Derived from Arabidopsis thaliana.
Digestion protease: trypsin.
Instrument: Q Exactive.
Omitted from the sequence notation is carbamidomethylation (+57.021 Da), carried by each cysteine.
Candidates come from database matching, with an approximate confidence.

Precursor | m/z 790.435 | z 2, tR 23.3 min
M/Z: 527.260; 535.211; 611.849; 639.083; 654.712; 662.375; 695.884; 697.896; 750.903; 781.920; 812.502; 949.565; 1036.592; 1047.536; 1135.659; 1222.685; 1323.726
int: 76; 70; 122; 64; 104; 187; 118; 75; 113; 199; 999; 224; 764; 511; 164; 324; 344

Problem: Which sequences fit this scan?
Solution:
1. NAATSVSHPQLSVLR, probability 0.99

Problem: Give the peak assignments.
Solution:
| m/z | ion |
|---|---|
| 611.849 | y11(2+) |
| 662.375 | y12(2+) |
| 697.896 | y13(2+) |
| 781.920 | prec-NH3(2+) |
| 812.502 | y7 |
| 949.565 | y8 |
| 1036.592 | y9 |
| 1135.659 | y10 |
| 1222.685 | y11 |
| 1323.726 | y12 |

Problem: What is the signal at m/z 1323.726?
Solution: m/z 1323.726 is assigned as y12, that is, the last 12 residues (TSVSHPQLSVLR), charge 1+.

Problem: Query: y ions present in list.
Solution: y7, y8, y9, y10, y11, y12 and y13.

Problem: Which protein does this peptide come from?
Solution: Uncharacterized protein (AXX17_At3g44550, A0A178V8C7), residues 1281 to 1295; it is shared, with other genes numbering 5.

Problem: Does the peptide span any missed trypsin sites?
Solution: No.